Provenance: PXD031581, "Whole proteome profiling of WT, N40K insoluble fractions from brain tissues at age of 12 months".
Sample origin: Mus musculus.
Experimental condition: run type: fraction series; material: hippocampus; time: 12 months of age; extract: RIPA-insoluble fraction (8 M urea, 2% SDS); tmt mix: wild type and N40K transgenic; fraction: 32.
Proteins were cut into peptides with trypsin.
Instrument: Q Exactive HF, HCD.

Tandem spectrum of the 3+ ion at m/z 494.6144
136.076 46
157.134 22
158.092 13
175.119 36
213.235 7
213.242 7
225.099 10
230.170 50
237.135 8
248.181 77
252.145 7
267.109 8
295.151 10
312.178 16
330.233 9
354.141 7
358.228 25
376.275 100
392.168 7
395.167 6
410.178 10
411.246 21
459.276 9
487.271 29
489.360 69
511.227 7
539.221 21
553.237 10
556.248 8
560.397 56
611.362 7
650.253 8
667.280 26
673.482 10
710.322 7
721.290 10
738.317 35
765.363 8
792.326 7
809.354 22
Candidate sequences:
1. NASHEQAAIALK(+229.16), probability 99%
Modified residues: a TMT 6/10/11-plex tag on K12 | Chemical formula: C61[13C]4H109N18[15N]O20 | Calculated mass: 1480.8201 Da | Backbone bonds with an ion: 8 of 11 | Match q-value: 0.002 | Protein: Disks large homolog 4 (Dlg4, Q62108)
Peaks accounted for: {"y1": 376.275, "y2": 489.360, "y3": 560.397, "y4": 673.482, "b4": 410.178, "b5": 539.221, "b6": 667.280, "b7": 738.317, "b8": 809.354, "b4-H2O": 392.168, "b6-NH3": 650.253, "b7-NH3": 721.290, "b8-NH3": 792.326, "a2": 158.092, "a5": 511.227, "a7": 710.322, "int SH": 225.099, "int HE": 267.109, "int SHE": 354.141, "int HEQ": 395.167, "whole tag": 230.170}